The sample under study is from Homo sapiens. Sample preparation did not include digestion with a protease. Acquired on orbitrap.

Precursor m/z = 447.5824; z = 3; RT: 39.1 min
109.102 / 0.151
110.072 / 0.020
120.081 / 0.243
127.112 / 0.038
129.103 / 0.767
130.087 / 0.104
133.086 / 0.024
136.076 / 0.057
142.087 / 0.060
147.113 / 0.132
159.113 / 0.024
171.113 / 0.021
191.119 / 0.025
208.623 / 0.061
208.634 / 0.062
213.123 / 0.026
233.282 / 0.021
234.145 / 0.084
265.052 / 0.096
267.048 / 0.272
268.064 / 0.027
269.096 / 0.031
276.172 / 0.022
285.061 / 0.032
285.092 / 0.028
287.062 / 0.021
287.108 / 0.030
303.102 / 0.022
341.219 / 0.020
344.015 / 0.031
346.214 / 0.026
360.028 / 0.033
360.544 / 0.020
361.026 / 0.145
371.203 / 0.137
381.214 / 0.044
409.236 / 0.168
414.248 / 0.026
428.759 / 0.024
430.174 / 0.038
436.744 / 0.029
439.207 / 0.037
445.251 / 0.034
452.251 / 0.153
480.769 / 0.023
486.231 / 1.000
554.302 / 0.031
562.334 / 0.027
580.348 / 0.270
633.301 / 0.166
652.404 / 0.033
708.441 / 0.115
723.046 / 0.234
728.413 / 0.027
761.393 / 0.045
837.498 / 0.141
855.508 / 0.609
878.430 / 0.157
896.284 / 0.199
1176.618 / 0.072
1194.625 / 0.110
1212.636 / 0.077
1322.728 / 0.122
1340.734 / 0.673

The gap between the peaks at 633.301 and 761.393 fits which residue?
With a residue mass of 128.095, lysine (K) matches the gap of 128.092.

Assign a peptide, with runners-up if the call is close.
- RVDDFKKAFSK (0.99)

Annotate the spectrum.
120.08,immonium F
129.10,y1-H2O
130.09,y1-NH3
147.11,y1
234.15,y2
276.17,int(FK)
346.21,y6-NH3^2
371.20,b3
381.21,y3
445.25,b7^2
452.25,y4
480.77,b8^2
486.23,b4
554.30,b9^2
562.33,y5-H2O
580.35,y5
633.30,b5
708.44,y6
761.39,b6
837.50,y7-H2O
855.51,y7
1176.62,b10-H2O
1194.63,b10
1340.73,prec

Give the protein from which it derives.
Caveolae-associated protein 1 (CAVIN1, Q6NZI2), residues 228 to 238.

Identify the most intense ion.
It is b4 at m/z 486.231: the first 4 residues (RVDD), charge 1+.

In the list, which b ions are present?
b3, b4, b5, b6, b7, b8, b9 and b10.

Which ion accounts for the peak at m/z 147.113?
The signal at m/z 147.113 is annotated y1: the last residue (K), charge 1+.